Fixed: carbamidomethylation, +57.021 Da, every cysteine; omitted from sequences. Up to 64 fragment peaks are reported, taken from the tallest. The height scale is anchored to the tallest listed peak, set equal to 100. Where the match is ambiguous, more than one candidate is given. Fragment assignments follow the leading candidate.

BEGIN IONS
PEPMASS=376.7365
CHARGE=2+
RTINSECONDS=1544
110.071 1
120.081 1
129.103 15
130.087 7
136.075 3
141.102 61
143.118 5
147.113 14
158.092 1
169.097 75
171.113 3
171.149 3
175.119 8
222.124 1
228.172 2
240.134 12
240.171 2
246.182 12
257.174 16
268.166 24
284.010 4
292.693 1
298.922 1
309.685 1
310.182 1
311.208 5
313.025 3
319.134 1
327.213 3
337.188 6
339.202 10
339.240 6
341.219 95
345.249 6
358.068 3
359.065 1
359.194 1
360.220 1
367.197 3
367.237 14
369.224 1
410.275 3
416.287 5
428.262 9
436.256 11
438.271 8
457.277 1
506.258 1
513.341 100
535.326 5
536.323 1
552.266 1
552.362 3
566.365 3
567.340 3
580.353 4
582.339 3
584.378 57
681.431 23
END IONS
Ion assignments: 147.113 y1, 246.182 y2, 345.249 y3, 416.287 y4, 513.341 y5, 257.174 y5++, 584.378 y6, 292.693 y6++, 681.431 y7, 341.219 y7++, 169.097 b2, 240.134 b3, 337.188 b4, 129.103 y1-H2O, 130.087 y1-NH3, 228.172 y2-H2O, 222.124 b3-H2O, 141.102 a2, 143.118 int AV-CO, 171.113 int AV, 268.166 int PAV, 339.202 int APAV, 367.237 int PAVV, 436.256 int PAPAV, 535.326 int PAPAVV
Ranking:
1. APAPAVVK	very high, 99%
Calculated monoisotopic mass: 751.4592 Da | Mass error: -1.0 ppm | Protein match: Large ribosomal subunit protein eL8 (RPL7A, P62424) | Location: 13-20 | Precursor neutral mass: 751.458 Da | Stretches of unproven order: none

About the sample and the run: Sample origin: Homo sapiens. Fragmentation = HCD.